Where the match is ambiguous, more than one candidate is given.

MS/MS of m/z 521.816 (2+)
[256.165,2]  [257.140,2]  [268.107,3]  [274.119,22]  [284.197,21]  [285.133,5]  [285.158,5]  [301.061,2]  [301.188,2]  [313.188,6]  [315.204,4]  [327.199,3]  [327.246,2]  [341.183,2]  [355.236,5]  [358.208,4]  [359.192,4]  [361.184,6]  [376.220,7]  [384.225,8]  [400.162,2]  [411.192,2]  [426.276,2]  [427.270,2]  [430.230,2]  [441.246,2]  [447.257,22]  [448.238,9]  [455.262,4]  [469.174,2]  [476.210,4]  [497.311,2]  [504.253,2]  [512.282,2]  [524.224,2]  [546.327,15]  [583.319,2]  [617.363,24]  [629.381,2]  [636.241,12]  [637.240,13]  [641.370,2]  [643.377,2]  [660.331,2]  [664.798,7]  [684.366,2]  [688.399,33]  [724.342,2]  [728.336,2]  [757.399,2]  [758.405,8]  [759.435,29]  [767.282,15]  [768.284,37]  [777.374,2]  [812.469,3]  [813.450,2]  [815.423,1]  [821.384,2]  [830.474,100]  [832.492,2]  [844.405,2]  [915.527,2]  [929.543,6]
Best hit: LVAAAAVAQTK (very high)
Modifications: none | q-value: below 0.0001 | Protein: Cell division protein PomZ (pomZ, Q1DEM0) | Protein positions: 303-313 | Organism: Myxococcus xanthus
Assigned peaks: 376.220: y(3), 447.257: y(4), 546.327: y(5), 617.363: y(6), 688.399: y(7), 759.435: y(8), 830.474: y(9), 929.543: y(10), 284.197: b(3), 355.236: b(4), 426.276: b(5), 497.311: b(6), 358.208: y(3)-H2O, 359.192: y(3)-NH3, 430.230: y(4)-NH3, 812.469: y(9)-H2O, 813.450: y(9)-NH3, 285.158: internal AAAA, 313.188: internal VAAA

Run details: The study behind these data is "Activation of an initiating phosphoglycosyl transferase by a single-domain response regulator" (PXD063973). The origin of the sample is Myxococcus xanthus DK 1622. Sample details: strain: DK1622 background; material: cells. The protein sample was treated with trypsin for digestion. The fragmentation method was HCD, and the measurements were made on Orbitrap Exploris 480.